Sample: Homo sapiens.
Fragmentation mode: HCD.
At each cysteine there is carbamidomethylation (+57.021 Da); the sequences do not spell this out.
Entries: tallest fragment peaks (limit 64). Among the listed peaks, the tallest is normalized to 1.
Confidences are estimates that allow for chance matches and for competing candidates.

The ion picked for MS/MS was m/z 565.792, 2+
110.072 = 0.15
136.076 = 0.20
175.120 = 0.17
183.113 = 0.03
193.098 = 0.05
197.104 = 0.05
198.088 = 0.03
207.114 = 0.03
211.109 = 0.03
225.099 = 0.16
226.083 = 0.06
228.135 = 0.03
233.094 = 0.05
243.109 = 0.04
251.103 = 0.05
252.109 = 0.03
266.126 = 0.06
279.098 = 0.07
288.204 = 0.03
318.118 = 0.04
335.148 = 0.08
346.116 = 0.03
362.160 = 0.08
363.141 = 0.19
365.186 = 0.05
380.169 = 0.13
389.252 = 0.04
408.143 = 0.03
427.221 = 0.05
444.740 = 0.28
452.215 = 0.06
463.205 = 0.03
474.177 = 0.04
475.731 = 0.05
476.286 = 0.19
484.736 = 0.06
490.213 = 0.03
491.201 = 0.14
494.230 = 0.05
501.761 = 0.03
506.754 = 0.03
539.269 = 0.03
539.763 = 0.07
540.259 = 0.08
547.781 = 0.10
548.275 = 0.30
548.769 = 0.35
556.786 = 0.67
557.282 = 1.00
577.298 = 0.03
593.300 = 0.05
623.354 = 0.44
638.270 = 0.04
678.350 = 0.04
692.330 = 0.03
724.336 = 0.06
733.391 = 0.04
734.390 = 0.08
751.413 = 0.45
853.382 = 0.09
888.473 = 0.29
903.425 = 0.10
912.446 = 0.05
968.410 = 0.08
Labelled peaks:
175.120  y1 +R
288.204  y2 +L
389.252  y3 +T
476.286  y4 +S
623.354  y5 +F
751.413  y6 +Q
888.473  y7 +H
444.740  y7++
501.761  y8++ +N
243.109  b2 +QN
380.169  b3 +H
734.390  y6-NH3
225.099  b2-H2O
226.083  b2-NH3
362.160  b3-H2O
363.141  b3-NH3
490.213  b4-H2O
491.201  b4-NH3
638.270  b5-NH3
556.786  p-H2O++
557.282  p-NH3++
252.109  NH internal
266.126  HQ internal
110.072  imm H
Leading candidate: QNHQFSTLR
ID confidence: secure
Not ruled out: none
Modified residues: none
Molecular formula: C48H75N17O15
Calculated monoisotopic mass: 1129.5629 Da
Matched intensity: 64%
Bond coverage: 8 of 8
From protein: A-kinase anchor protein 17A (AKAP17A, Q02040)
Order not shown by the fragments: none